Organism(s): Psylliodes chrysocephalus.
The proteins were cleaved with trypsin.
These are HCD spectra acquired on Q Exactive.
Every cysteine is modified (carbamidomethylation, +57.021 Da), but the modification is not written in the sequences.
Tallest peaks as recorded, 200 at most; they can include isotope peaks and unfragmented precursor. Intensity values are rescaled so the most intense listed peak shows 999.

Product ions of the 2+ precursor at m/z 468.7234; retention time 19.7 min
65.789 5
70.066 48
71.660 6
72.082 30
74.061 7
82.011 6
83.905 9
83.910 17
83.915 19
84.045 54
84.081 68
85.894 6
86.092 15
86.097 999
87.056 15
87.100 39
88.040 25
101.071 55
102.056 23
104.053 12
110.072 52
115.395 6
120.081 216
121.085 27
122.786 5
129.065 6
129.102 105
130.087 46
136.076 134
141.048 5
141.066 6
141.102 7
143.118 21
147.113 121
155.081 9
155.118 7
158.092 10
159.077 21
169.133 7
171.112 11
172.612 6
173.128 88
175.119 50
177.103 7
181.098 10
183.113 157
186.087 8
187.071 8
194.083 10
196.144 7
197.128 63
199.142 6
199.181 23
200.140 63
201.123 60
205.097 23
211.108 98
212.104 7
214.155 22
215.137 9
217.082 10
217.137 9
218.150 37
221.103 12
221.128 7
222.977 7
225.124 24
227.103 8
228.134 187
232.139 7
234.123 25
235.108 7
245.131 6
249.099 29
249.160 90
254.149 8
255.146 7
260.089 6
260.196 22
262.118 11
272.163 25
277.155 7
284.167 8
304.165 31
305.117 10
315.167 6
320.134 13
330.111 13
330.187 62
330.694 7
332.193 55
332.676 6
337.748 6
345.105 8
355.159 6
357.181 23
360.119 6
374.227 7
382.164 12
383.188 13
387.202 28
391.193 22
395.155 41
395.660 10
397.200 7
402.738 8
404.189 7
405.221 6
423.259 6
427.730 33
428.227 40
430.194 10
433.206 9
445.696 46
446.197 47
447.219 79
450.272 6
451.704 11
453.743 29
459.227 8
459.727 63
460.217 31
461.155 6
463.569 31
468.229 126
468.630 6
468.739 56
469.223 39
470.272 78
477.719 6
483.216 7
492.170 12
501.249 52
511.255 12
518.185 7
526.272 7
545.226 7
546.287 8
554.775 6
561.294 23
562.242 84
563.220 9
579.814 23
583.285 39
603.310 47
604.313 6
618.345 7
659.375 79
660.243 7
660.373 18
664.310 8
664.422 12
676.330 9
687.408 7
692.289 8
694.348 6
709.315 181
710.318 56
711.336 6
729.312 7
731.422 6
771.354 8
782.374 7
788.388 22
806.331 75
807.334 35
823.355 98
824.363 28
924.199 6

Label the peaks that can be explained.
ion	m/z
y(1) +K	147.113
y(2) +A	218.150
y(3) +N	332.193
y(4) +D	447.219
y(5) +D	562.242
y(6) +F	709.315
y(6)^2+	355.159
y(7) +N	823.355
b(2) +LN	228.134
y(1)-H2O	129.102
y(1)-NH3	130.087
y(2)-NH3	201.123
y(3)-NH3	315.167
y(4)-NH3	430.194
y(6)-NH3	692.289
y(7)-NH3	806.331
b(2)-NH3	211.108
a(2)	200.140
internal NA-CO	158.092
internal NA	186.087
internal NF-CO	234.123
internal NF	262.118
internal DDN	345.105
internal NFDD	492.170
imm(K-NH3)	84.081
imm(L/I)	86.097
imm(N)	87.056
imm(D)	88.040
imm(F)	120.081
imm(L/I) 13C	87.100
imm(F) 13C	121.085
y(6) 13C	710.318
y(7)-NH3 13C	807.334
y(7) 13C	824.363

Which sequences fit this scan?
LNFDDNAK
Certainty: high, 99%
Other possibilities: none